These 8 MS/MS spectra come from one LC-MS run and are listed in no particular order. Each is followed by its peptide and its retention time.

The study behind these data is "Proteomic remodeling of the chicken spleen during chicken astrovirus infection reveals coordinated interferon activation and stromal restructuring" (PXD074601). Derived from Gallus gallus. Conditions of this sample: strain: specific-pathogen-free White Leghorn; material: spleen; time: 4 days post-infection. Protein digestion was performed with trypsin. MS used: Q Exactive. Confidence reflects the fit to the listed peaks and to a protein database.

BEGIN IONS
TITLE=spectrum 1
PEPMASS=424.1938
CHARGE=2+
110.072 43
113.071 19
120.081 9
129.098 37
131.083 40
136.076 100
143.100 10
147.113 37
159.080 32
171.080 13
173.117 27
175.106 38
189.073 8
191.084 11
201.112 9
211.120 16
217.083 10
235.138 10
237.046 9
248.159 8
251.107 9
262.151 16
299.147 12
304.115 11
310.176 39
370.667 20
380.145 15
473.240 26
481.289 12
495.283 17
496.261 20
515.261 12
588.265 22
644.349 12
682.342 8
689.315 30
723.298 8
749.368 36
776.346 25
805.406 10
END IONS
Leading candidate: ASTDYYK (99%)
Peak assignments:
  131.083 a2
  136.076 imm Y
  147.113 y1
  304.115 int(STD)
  310.176 y2
  380.145 int(TDY)
  473.240 y3
  588.265 y4
  689.315 y5
  776.346 y6
tR = 22.8 min

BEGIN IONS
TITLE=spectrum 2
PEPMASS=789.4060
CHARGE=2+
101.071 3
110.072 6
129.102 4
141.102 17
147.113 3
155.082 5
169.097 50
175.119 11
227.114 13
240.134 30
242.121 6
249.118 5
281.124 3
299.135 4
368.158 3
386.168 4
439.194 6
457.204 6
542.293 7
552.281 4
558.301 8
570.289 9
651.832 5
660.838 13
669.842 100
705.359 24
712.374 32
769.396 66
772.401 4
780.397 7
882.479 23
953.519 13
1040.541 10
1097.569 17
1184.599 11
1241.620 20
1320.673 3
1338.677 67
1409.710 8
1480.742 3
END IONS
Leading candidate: PAAPGSGSALGPGPGSAAR (99%)
Peak assignments:
  141.102 a2
  155.082 int(PG)
  169.097 b2
  175.119 y1
  240.134 b3
  299.135 int(PGSG)
  386.168 int(PGSGS)
  457.204 int(PGSGSA)
  558.301 y6
  660.838 y16-H2O++
  669.842 y16++
  705.359 y17++
  712.374 y8
  769.396 y9
  780.397 p-H2O++
  882.479 y10
  953.519 y11
  1040.541 y12
  1097.569 y13
  1184.599 y14
  1241.620 y15
  1320.673 y16-H2O
  1338.677 y16
  1409.710 y17
  1480.742 y18
tR = 41.4 min

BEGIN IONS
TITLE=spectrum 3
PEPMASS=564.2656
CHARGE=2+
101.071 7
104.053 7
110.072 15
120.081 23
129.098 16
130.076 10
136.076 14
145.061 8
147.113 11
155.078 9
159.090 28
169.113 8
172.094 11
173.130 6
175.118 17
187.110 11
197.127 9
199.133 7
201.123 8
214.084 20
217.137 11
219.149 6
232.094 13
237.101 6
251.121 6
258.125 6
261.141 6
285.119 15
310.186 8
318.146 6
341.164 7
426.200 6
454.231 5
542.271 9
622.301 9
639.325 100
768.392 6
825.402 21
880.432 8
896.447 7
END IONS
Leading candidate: SGSAWPGYFR (99%)
Peak assignments:
  120.081 imm F
  136.076 imm Y
  145.061 b2
  159.090 imm W
  175.118 y1
  214.084 b3-H2O
  232.094 b3
  258.125 int(AW)
  285.119 b4-H2O
  318.146 int(PGY)
  341.164 int(WPG)
  542.271 y4
  622.301 y5-NH3
  639.325 y5
  825.402 y6
  896.447 y7
tR = 86.2 min

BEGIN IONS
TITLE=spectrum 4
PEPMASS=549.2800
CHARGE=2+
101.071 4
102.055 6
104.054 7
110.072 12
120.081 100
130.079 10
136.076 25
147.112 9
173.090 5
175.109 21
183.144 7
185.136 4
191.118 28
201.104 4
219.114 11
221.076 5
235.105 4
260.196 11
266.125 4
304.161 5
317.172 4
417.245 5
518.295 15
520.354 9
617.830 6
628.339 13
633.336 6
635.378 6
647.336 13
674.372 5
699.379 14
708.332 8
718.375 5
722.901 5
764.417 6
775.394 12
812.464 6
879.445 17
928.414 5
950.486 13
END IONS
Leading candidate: FADEN(deam)FILK (99%)
Peak assignments:
  102.055 imm E
  120.081 imm F
  147.112 y1
  191.118 a2
  201.104 b2-H2O
  219.114 b2
  260.196 y2
  520.354 y4
  635.378 y5
  764.417 y6
  879.445 y7
  950.486 y8
tR = 96.3 min

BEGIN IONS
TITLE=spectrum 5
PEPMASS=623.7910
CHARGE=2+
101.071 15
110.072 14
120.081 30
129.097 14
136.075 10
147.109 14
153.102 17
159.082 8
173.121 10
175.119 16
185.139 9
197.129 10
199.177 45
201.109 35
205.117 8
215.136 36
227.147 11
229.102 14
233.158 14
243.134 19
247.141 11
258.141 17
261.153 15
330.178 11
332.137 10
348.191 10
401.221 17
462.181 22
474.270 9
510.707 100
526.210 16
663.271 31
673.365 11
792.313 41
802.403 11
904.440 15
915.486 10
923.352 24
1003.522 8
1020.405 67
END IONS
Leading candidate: LIPMEHC(mmts)TTR (99%)
Peak assignments:
  110.072 imm H
  175.119 y1
  199.177 a2
  229.102 int(PM)
  332.137 y5++
  462.181 y7++
  510.707 y8++
  526.210 y4
  663.271 y5
  792.313 y6
  923.352 y7
  1020.405 y8
tR = 59.8 min

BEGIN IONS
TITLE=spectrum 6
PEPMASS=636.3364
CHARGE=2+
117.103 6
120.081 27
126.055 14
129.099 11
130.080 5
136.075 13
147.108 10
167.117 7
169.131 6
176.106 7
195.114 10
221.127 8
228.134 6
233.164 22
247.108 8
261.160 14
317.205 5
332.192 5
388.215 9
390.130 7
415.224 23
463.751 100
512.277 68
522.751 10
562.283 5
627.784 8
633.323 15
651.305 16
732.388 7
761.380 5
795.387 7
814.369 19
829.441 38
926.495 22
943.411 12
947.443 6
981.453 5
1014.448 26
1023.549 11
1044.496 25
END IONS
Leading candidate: FTPPPVASSPGSK (99%)
Peak assignments:
  120.081 imm F
  167.117 int(PP-CO)
  195.114 int(PP)
  221.127 a2
  388.215 y4
  415.224 y9++
  463.751 y10++
  512.277 y11++
  562.283 y6
  633.323 y7
  732.388 y8
  829.441 y9
  926.495 y10
  1023.549 y11
tR = 49.8 min

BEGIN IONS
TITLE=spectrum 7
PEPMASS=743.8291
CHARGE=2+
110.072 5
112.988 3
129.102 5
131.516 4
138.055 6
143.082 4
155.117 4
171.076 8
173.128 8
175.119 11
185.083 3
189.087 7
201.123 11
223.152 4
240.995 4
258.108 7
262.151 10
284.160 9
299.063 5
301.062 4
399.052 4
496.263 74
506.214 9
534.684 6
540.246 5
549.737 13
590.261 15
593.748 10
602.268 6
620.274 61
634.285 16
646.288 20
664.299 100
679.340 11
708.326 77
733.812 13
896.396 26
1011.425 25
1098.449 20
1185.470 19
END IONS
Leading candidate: LSTSSN(deam)GGGNDPHSR (99%)
Peak assignments:
  110.072 imm H
  173.128 a2
  175.119 y1
  201.123 b2
  262.151 y2
  284.160 b3-H2O
  496.263 y4
  506.214 y10++
  549.737 y11++
  896.396 y9
  1011.425 y10
  1098.449 y11
tR = 17.1 min

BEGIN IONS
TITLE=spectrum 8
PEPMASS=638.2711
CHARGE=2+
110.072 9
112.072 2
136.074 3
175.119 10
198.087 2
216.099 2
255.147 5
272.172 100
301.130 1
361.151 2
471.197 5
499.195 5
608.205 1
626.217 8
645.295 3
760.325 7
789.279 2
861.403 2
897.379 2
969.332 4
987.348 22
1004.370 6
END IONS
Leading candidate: QSYHN(deam)GNSDPR (98%)
Peak assignments:
  110.072 imm H
  136.074 imm Y
  175.119 y1
  198.087 b2-H2O
  216.099 b2
  255.147 y2-NH3
  272.172 y2
  301.130 int(YH)
  361.151 b3-H2O
  499.195 b4-NH3
  645.295 y6
  760.325 y7
  897.379 y8
  987.348 b9-NH3
  1004.370 b9
tR = 16.8 min